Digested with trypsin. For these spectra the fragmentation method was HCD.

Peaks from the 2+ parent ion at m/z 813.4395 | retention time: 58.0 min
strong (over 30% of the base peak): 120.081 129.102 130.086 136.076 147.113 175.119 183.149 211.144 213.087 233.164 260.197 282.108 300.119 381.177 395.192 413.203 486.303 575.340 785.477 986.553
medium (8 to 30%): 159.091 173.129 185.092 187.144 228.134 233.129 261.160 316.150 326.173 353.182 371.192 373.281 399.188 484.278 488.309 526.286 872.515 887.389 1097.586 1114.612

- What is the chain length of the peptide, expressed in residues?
  15 residues long.

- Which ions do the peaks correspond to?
  y_1: 147.113
y_2: 260.197
y_3: 373.281
y_4: 488.309
y_5: 575.340
y_7: 785.477
y_8: 872.515
y_9: 986.553
y_10: 1114.612
b_2: 211.144
b_3: 326.173
b_4: 413.203
y_1-H2O: 129.102
y_1-NH3: 130.086
y_10-NH3: 1097.586
b_4-H2O: 395.192
a_2: 183.149
int SP: 185.092
int PD: 213.087
int VQ: 228.134
int PDS-H2O: 282.108
int PDS: 300.119
int ISD: 316.150
int PDSV: 399.188
int PISDL: 526.286

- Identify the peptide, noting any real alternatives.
  LPDSVQNSPISDLLK, firm

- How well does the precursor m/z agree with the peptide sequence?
  With a calculated m/z of 813.4409, the error comes to -1.7 ppm.

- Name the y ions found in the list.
  y1, y2, y3, y4, y5, y7, y8, y9 and y10.

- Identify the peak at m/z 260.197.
  m/z 260.197 represents y_2, namely the last 2 residues (LK), charge 1+.

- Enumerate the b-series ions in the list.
  b2, b3 and b4.